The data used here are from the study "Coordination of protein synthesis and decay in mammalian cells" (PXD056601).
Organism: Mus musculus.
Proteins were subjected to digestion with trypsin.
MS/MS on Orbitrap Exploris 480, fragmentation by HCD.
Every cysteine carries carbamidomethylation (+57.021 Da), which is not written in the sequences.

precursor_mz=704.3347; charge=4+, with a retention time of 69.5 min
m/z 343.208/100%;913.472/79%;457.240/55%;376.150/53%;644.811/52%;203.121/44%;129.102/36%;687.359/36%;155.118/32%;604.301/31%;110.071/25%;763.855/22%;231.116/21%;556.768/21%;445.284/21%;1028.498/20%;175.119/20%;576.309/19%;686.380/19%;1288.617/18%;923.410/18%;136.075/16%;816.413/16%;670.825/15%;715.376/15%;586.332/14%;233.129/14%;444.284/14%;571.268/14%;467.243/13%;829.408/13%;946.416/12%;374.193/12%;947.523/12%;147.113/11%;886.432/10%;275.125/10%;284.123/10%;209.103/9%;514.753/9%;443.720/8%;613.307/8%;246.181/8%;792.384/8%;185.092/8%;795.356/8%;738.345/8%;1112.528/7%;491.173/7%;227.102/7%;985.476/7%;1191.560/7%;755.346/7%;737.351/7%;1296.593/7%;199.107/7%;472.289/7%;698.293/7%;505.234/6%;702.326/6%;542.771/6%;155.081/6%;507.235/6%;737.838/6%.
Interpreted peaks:
110.071  Imm-H
136.075  Imm-Y
155.081  int. GP
175.119  y1
199.107  int. PT
203.121  a2
227.102  int. PE
231.116  b2
275.125  int. HH
284.123  int. GPE
343.208  y3
374.193  int. VHH
376.150  int. DPY
443.720  b8^2+
457.240  y8^2+
467.243  b4
491.173  int. DPYD
505.234  int. MVHH
514.753  y9^2+
556.768  b10^2+
571.268  int. PTEKD
576.309  a5
586.332  y5
604.301  b5
613.307  b11^2+
644.811  y11^2+
670.825  b12^2+
702.326  y12^2+
715.376  y6
737.838  y13^2+
738.345  y13^2+ 13C
755.346  b14-NH3^2+
763.855  b14^2+
795.356  y14^2+
816.413  y7
829.408  b7
886.432  b8
913.472  y8
1028.498  y9
1112.528  b10
1191.560  y10
1288.617  y11
Putative peptide: VMVHHPQGPELDADPYDPTEKDPAR
ID confidence: firm, 99%
Alternatives: nothing close
Formula: C122H184N34O41S | Calculated monoisotopic mass: 2813.3079 Da | Mass error: +0.6 ppm | Explained intensity: 74% | Backbone bonds with an ion: 18 of 24 | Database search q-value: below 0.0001 | Source protein: CCAAT-binding factor domain-containing protein (Noc4l, Q3T9T2) | Position in protein: 403-427 | Species: Mus musculus | Order taken from the database: V1-M2, V3-H4, P6-Q7, P9-E10, K21-D22, P23-A24